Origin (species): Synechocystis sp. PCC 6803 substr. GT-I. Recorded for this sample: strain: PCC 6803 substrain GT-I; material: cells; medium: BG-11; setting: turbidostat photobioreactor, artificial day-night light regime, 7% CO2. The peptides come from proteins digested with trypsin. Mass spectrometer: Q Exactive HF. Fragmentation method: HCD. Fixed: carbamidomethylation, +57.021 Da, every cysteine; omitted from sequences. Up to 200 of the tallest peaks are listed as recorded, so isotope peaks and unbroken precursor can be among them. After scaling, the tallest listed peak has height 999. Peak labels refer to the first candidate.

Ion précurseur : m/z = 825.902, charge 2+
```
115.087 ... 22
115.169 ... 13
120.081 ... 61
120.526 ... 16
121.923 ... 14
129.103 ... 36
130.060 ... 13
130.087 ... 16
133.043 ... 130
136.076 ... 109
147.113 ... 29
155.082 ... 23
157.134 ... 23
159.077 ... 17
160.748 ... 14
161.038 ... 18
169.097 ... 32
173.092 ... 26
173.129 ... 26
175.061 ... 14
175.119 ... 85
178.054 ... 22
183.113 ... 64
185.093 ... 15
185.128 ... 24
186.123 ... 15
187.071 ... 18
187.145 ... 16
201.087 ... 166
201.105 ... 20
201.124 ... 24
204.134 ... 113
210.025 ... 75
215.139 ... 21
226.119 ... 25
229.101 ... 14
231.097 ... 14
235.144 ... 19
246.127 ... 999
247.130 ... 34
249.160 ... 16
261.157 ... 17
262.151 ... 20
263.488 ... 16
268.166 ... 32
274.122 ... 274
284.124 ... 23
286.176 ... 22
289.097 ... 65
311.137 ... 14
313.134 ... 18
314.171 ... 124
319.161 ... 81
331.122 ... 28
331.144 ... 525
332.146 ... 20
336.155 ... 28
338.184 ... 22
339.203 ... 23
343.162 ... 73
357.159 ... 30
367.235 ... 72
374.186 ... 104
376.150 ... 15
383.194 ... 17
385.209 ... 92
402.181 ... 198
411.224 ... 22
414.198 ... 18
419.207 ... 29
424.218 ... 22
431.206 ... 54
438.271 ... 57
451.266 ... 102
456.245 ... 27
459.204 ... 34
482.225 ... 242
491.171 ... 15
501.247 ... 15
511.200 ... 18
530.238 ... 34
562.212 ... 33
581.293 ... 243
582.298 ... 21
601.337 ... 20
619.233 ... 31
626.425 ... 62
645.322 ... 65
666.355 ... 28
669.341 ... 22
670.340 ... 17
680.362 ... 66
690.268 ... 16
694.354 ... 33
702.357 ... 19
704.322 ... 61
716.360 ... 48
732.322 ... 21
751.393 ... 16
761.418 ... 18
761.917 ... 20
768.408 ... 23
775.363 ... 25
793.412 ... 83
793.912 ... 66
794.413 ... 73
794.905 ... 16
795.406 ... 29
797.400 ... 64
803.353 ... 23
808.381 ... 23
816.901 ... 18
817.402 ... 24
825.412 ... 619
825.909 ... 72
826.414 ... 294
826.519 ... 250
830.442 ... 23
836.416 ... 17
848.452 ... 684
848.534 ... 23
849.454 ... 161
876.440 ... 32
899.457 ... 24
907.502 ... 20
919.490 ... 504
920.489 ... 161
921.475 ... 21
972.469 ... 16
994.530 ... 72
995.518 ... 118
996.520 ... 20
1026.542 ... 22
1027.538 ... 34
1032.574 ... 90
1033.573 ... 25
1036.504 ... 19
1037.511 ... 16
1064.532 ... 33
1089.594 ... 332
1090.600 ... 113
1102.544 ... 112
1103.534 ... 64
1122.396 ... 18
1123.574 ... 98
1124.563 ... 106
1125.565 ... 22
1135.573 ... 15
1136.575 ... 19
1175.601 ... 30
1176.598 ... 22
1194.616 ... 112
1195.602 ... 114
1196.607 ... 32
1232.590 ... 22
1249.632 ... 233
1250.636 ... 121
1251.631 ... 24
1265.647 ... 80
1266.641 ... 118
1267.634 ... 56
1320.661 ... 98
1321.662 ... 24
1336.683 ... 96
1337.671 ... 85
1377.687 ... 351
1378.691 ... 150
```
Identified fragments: y1-H2O at 129.103 | y1-NH3 at 130.087 | a1 at 133.043 | immonium Y at 136.076 | y1 at 147.113 | int(IA-CO) at 157.134 | int(AP) at 169.097 | int(IA) at 185.128 | y2-H2O at 186.123 | y2 at 204.134 | a2 at 246.127 | a2 isotope at 247.130 | int(PAV) at 268.166 | b2 at 274.122 | int(GAC) at 289.097 | b3-H2O at 313.134 | y3 at 319.161 | b3 at 331.144 | b3 isotope at 332.146 | int(GIAP) at 339.203 | int(PAVV) at 367.235 | a4 at 374.186 | b4 at 402.181 | y4 at 482.225 | b5 at 562.212 | y5 at 581.293 | y5 isotope at 582.298 | b6 at 619.233 | int(PAVVYD) at 645.322 | y6 at 680.362 | a7 at 704.322 | b7 at 732.322 | y7 at 751.393 | a8 at 775.363 | b8 at 803.353 | prec-H2O++ at 816.901 | prec-H2O++ isotope at 817.402 | prec++ at 825.909 | y8-H2O at 830.442 | y8 at 848.452 | y8 isotope at 849.454 | y9 at 919.490 | y9 isotope at 920.489 | y10 at 1032.574 | y10 isotope at 1033.573 | y11 at 1089.594 | y11 isotope at 1090.600 | y12-NH3 at 1232.590 | y12 at 1249.632 | y12 isotope at 1250.636 | y12 2nd isotope at 1251.631 | y13 at 1320.661 | y13 isotope at 1321.662 | y14 at 1377.687 | y14 isotope at 1378.691
Plausible peptides:
- CIGACGIAPAVVYDGK	0.99
PTMs: only the fixed ones
Share of listed intensity explained: 57%
Bonds covered: 14 of 15
Protein: Potential NAD-reducing hydrogenase subunit (sll1220, P74025)
Protein positions: 137-152
Species: Synechocystis sp.
Neutral mass: 1649.789 Da
Stretches of unproven order: C1-I2
Probably mixed in: AEIAAAESLQTNLYR, 2+, precursor 825.43. Ions: y1 at 175.119 | b2 at 201.087 | b3 at 314.171 | y2 at 338.184 | b4 at 385.209 | y3 at 451.266 | b5 at 456.245 | y5 at 666.355 | y6 at 794.413 | y7 at 907.502 | y8 at 994.530 | y9 at 1123.574 | y10 at 1194.616 | y11 at 1265.647 | y12 at 1336.683